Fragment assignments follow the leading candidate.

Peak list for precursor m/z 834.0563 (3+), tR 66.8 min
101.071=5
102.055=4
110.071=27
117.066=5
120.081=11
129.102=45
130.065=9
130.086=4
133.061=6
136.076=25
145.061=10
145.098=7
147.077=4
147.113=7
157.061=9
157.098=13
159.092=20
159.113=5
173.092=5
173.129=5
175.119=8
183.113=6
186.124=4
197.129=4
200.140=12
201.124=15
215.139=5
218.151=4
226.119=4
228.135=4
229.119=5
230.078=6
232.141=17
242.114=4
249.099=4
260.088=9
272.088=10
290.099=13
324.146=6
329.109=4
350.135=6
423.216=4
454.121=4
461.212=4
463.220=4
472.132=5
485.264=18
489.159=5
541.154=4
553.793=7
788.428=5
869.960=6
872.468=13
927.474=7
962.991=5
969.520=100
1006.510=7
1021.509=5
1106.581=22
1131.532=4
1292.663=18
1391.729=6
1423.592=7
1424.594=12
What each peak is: y1 (175.12) | y2 (232.14) | y8 (872.47) | y9 (969.52) | y9++ (485.26) | y10 (1106.58) | y10++ (553.79) | y11 (1292.66) | y12 (1391.73) | y14++ (788.43) | y15++ (869.96) | y16++ (927.47) | y17++ (962.99) | y18++ (1006.51) | b2 (145.06) | b3 (260.09) | b5 (489.16) | b5-NH3 (472.13) | a2 (117.07) | internal-PV (197.13) | internal-VE-CO (201.12) | internal-VE (229.12) | internal-DN (230.08) | internal-WH (324.15) | internal-ADY (350.14) | internal-VWH (423.22) | internal-DYAL (463.22) | immonium E (102.06) | immonium H (110.07) | immonium Y (136.08) | immonium W (159.09)
Sequence: SGDNDSADYALVWHPPVEMLAGR [99%]
Modifications: none
Molecular formula: C109H162N30O36S
Calculated mass: 2499.1489 Da
Error: -0.7 ppm
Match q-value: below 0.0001
Neutral mass: 2499.147 Da
Stretches of unproven order: S1-G2, N4-D5, A10-L11, P16-A21

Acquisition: Digest: trypsin. Fragmentation was carried out by HCD.